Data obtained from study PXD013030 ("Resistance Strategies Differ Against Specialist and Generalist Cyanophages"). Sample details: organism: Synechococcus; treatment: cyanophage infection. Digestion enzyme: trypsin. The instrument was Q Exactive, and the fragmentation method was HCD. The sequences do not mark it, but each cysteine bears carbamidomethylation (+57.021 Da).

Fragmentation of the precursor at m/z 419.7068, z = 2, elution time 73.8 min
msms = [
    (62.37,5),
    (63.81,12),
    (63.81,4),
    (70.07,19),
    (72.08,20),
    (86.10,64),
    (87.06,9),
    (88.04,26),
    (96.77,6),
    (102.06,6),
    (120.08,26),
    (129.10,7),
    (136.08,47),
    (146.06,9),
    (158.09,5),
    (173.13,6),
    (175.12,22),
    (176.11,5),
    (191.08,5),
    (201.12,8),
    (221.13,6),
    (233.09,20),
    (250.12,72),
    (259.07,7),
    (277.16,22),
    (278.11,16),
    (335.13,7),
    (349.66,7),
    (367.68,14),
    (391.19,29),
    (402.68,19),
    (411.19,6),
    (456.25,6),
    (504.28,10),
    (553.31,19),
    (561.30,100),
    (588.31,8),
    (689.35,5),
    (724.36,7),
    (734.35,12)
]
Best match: NYGISER
Reliability: good, 95%
Could also be: NYGLSER [speculative, 5%]
Mass alone cannot separate the I and L versions.
Elemental formula: C35H55N11O13; Theoretical neutral mass: 837.3981 Da; Matched intensity: 59%; Order not fixed by the main ion series: S5-E6
Ions assigned, taking the likeliest candidate: 175.12 is y1, 391.19 is y3, 504.28 is y4, 561.30 is y5, 724.36 is y6, 278.11 is b2, 335.13 is b3, 158.09 is y1-NH3, 87.06 is a1, 250.12 is a2, 411.19 is parent-NH3++, 173.13 is internal IS-CO, 201.12 is internal IS, 86.10 is immonium L/I, 102.06 is immonium E, 136.08 is immonium Y